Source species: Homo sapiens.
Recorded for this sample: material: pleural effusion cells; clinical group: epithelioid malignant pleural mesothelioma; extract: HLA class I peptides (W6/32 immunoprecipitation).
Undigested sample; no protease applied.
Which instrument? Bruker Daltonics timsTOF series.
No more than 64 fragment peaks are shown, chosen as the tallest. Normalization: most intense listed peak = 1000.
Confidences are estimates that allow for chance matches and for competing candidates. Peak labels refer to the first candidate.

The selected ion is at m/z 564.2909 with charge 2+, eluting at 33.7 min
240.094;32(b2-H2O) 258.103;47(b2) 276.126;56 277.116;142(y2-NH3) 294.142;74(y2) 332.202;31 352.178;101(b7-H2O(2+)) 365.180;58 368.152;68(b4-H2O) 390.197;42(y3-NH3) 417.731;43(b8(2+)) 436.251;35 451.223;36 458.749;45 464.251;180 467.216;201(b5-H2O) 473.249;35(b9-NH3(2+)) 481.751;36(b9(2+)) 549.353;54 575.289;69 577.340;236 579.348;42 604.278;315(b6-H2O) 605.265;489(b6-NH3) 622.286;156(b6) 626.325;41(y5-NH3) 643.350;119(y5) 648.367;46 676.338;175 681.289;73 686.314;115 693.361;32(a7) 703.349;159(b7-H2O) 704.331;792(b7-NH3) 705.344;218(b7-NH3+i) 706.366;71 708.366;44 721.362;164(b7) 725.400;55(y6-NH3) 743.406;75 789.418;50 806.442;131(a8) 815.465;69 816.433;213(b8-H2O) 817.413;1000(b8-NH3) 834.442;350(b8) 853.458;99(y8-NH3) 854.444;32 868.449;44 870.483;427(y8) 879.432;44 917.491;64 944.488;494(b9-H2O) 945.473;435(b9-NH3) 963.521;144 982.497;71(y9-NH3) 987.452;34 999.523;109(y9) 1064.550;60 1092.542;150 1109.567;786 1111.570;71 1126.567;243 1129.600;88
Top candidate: QEGAVHVLQF
Chance of being right: 0.99
Formula: C51H78N14O15
Share of listed intensity explained: 67%
Bonds covered: 7 of 9
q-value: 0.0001
Neutral mass: 1126.567 Da
Residues the ladder does not order: G3-V5